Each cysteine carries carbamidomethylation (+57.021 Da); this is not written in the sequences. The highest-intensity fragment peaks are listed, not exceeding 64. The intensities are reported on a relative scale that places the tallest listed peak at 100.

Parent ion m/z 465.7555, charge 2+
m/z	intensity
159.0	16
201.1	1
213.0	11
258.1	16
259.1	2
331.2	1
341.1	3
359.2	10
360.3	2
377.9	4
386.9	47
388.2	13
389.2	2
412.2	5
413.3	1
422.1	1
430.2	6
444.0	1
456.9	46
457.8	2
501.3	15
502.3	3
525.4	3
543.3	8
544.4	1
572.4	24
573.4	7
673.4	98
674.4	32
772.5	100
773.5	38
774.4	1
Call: SAVFHEIK
Conf.: 0.95
Explained intensity: 79%
Precursor neutral mass: 929.496 Da
Cleavage: one end was not made by the enzyme
Assignments:
| m/z | ion |
|---|---|
| 159.0 | b2 |
| 258.1 | b3 |
| 377.9 | y6-H2O++ |
| 386.9 | y6++ |
| 388.2 | b4-NH3 |
| 456.9 | prec-H2O++ |
| 673.4 | y5 |
| 674.4 | y5 isotope |
| 772.5 | y6 |
| 773.5 | y6 isotope |

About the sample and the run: The sample derives from Homo sapiens. The sample: clinical group: degenerated disc. The sample was digested using trypsin. Fragmentation: CID; instrument: LTQ Orbitrap Velos. Expect fragment mass errors of up to 0.5 m/z.